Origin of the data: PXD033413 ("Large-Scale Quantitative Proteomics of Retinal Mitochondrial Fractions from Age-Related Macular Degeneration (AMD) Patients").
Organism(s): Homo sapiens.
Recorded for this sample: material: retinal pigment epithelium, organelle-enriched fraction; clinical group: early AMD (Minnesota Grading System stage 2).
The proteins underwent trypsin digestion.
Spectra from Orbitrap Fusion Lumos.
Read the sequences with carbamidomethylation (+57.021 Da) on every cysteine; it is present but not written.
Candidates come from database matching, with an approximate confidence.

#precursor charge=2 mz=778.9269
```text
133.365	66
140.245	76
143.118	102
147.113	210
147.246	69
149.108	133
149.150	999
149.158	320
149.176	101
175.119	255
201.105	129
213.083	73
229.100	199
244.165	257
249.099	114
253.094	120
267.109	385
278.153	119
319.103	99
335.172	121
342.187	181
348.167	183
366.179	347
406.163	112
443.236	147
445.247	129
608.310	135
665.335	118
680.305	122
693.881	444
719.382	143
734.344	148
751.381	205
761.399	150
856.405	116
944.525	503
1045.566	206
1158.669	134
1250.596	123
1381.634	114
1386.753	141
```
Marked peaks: 143.12 a2 | 147.11 y1 | 244.17 y2 | 342.19 internal PML | 443.24 internal PMLT | 693.88 y12 2+ | 719.38 y6 | 944.53 y8 | 1045.57 y9 | 1158.67 y10 | 1386.75 y12
Top candidate: AVPMLTPKPYSQPK - 99%
Mods: none; Intensity explained: 31%; Bonds covered: 7 of 13; Taxon: Homo sapiens; Measured neutral mass: 1555.839 Da; Stretches of unproven order: A1-V2, P3-M4, P7-K8, P9-Q12